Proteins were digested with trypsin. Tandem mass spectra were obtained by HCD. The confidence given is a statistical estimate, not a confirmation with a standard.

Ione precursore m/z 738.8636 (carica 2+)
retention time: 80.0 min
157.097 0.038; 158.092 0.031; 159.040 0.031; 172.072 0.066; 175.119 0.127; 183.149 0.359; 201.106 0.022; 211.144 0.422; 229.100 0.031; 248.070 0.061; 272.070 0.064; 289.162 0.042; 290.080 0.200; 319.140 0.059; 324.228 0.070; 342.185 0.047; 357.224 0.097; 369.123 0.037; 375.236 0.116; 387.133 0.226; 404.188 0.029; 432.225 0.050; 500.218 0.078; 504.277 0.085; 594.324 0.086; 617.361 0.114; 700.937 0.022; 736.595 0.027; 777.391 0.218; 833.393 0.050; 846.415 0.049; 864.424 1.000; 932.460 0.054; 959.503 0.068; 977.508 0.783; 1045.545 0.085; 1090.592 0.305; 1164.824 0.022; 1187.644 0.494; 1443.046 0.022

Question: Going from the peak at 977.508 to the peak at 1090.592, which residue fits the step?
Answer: The match is leucine or isoleucine (L/I): gap 113.084, residue mass 113.084.

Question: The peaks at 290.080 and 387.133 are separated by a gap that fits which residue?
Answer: The interval measures 97.053 and matches proline (P), residue mass 97.053.

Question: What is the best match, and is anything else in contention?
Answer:
#1 [Carbamyl]-DMPLLSC[Carbamidomethyl]LESLR [0.99]

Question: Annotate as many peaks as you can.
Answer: 175.119 y(1)+, 375.236 y(3)+, 504.277 y(4)+, 617.361 y(5)+, 777.391 y(6)+, 864.424 y(7)+, 977.508 y(8)+, 1090.592 y(9)+, 1187.644 y(10)+, 594.324 y(10)++, 159.040 b(1)+, 290.080 b(2)+, 387.133 b(3)+, 500.218 b(4)+, 158.092 y(1)-NH3+, 357.224 y(3)-H2O+, 846.415 y(7)-H2O+, 959.503 y(8)-H2O+, 272.070 b(2)-H2O+, 369.123 b(3)-H2O+, 183.149 int. PL-CO, 201.106 int. MP-CO, 211.144 int. PL, 229.100 int. MP, 248.070 int. SC[Carbamidomethyl], 324.228 int. PLL, 342.185 int. MPL

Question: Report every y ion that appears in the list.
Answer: y1, y3, y4, y5, y6, y7, y8, y9 and y10.

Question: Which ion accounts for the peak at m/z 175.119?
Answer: At m/z 175.119 the ion is y(1)+, which denotes the last residue (R), charge 1+.

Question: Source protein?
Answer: Protein diaphanous homolog 1 (DIAPH1, O60610), residues 158 to 169.

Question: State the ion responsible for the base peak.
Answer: Peak at m/z 864.424, assigned y(7)+: the last 7 residues (SCLESLR), charge 1+.